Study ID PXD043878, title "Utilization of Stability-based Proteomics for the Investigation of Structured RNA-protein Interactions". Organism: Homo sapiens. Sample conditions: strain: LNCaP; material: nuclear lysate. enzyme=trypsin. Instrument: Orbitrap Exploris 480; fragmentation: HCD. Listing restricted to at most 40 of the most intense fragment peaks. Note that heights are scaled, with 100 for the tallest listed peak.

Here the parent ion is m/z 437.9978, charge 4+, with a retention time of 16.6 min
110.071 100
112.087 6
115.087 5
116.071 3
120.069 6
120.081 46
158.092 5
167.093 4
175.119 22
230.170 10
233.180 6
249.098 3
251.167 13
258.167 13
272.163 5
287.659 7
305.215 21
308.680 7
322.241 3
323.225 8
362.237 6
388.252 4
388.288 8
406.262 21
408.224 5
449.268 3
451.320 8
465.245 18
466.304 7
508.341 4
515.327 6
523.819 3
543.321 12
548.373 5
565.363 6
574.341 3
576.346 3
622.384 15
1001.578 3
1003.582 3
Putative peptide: (+304.21)-CGHTN(+0.98)NLRPK(+304.21) - 90%
PTMs: a TMTpro tag on the N-terminus, deamidation on N5 and a TMTpro tag on K10
Calculated monoisotopic mass: 1747.9649 Da
Protein: Ubiquitin-ribosomal protein eL40 fusion protein (UBA52, P62987)
Neutral mass: 1747.962 Da
Residues the ladder does not order: N6-R8
Labelled peaks: 110.07 (Imm-H); 112.09 (Imm-R-NH3); 305.22 (intact tag); 408.22 (b(1)); 451.32 (y(1)); 465.25 (b(2)); 466.30 (y(5)²⁺); 523.82 (y(6)²⁺); 548.37 (y(2)); 574.34 (y(7)²⁺)